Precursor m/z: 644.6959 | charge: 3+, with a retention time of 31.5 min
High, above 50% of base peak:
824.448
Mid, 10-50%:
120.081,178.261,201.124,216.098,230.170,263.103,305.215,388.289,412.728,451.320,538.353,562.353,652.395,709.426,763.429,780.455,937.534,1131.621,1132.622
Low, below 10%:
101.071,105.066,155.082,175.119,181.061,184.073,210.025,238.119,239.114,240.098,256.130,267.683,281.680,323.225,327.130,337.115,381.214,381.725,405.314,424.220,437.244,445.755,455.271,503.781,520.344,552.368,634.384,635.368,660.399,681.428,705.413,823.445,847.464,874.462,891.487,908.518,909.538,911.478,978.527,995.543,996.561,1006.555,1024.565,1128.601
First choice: K[+304.2071]EFDISQQNSK[+304.2071] [strong, 90%]; alternatively [+304.2071]-KEFDISQQNSK[+304.2071] [very weak, 5%]
The peaks do not settle the modification site.
Formula: C72[13C]14H140N18[15N]4O27
Cleavages seen: 9 of 10
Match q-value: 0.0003
Taxon: Mus musculus
Measured neutral mass: 1931.066 Da
Peak assignments for the first candidate:
imm(Q): 101.071
imm(F): 120.081
internal IS: 201.124
internal SQ: 216.098
internal FD: 263.103
b2++: 281.680
cleaved tag: 305.215
y4-H2O++: 381.725
a1+: 405.314
b4++: 412.728
y5-H2O++: 445.755
y1+: 451.320
b6-H2O++: 503.781
y2-H2O+: 520.344
y2+: 538.353
b2+: 562.353
y3-H2O+: 634.384
y3-NH3+: 635.368
y3+: 652.395
a3+: 681.428
b3+: 709.426
y4-NH3+: 763.429
y4+: 780.455
b4+: 824.448
y5-NH3+: 891.487
y5+: 908.518
a5+: 909.538
b5+: 937.534
y6-NH3+: 978.527
y6+: 995.543
b6-H2O+: 1006.555
b6+: 1024.565

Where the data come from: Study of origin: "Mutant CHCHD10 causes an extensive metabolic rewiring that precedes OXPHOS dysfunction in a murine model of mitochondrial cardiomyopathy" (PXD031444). The sample derives from Mus musculus. Recorded for this sample: material: heart. Protein cleavage by trypsin. Fragmentation by HCD; spectra measured on Orbitrap Fusion Lumos.